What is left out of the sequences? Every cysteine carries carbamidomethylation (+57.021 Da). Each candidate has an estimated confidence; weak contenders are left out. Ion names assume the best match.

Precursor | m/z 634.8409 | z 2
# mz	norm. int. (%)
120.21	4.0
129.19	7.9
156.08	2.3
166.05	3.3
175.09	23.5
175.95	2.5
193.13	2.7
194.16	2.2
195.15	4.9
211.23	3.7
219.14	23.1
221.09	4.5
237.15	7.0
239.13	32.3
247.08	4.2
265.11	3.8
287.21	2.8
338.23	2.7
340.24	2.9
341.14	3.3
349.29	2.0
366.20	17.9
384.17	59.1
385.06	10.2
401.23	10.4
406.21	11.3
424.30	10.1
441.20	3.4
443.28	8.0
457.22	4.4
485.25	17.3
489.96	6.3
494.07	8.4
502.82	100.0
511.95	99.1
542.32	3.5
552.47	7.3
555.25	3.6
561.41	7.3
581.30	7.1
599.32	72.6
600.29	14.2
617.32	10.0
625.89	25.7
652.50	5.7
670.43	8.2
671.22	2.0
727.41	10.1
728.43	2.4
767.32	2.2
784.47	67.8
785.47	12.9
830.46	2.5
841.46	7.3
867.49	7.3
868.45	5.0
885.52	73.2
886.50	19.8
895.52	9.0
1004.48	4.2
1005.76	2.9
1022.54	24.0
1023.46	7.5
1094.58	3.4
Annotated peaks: 175.09 (y1+) | 219.14 (a2+) | 247.08 (b2+) | 287.21 (y2-NH3+) | 366.20 (b3-H2O+) | 384.17 (b3+) | 385.06 (b3+ 13C) | 401.23 (y3+) | 443.28 (y8++) | 457.22 (a4+) | 485.25 (b4+) | 502.82 (y9-H2O++) | 511.95 (y9++) | 542.32 (b5+) | 561.41 (y10++) | 581.30 (y5-H2O+) | 599.32 (y5+) | 600.29 (y5+ 13C) | 625.89 (precursor-H2O++) | 652.50 (b6-H2O+) | 670.43 (b6+) | 727.41 (y6+) | 728.43 (y6+ 13C) | 784.47 (y7+) | 785.47 (y7+ 13C) | 867.49 (y8-H2O+) | 885.52 (y8+) | 886.50 (y8+ 13C) | 1004.48 (y9-H2O+) | 1022.54 (y9+) | 1023.46 (y9+ 13C) | 1094.58 (b10+)
Matches:
* FVHTGKPTPER (confident, 99%)
Calculated mass: 1267.6673 Da | Error: -0.1 ppm | Intensity explained: 80% | Cleavages seen: 8 of 10 | Protein match: Acyl-CoA synthase (MSMEG_5114, A0R2H4) | Species: Mycolicibacterium smegmatis | Neutral mass: 1267.667 Da

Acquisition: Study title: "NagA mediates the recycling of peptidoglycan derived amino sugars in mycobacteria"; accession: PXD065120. The material is from Mycolicibacterium smegmatis. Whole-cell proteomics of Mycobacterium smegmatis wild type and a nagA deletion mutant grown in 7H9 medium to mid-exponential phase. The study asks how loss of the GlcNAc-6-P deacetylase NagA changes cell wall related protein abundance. The digest was prepared with trypsin. Instrument used: Orbitrap Fusion. The fragment scans are low resolution (about ±0.5 m/z).